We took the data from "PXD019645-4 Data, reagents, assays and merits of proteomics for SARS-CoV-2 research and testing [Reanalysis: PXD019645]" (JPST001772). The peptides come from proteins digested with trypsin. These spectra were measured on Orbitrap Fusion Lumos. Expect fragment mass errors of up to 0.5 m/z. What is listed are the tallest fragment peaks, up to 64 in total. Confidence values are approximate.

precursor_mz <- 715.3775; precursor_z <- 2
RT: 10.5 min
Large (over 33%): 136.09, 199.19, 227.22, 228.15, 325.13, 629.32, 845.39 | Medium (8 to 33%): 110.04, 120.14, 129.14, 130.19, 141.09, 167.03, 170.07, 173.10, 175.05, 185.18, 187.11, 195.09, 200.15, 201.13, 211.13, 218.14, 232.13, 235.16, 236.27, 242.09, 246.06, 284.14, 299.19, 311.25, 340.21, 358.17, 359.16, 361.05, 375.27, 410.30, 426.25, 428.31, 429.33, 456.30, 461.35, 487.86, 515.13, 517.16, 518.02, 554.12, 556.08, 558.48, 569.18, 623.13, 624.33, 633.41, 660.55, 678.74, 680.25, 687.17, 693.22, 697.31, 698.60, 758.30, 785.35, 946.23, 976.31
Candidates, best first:
  LLLNMSENPTAAR [0.99]
Formula: C60H104N18O20S | Calculated monoisotopic mass: 1428.7395 Da | Mass error: +0.7 ppm | Matched intensity: 36% | Bond coverage: 9 of 12 | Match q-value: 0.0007
Ions assigned: 175.05 (y(1)), 199.19 (a(2)), 227.22 (b(2)), 246.06 (y(2)), 340.21 (b(3)), 426.25 (a(4)), 515.13 (y(5)), 629.32 (y(6)), 758.30 (y(7)), 845.39 (y(8)), 976.31 (y(9))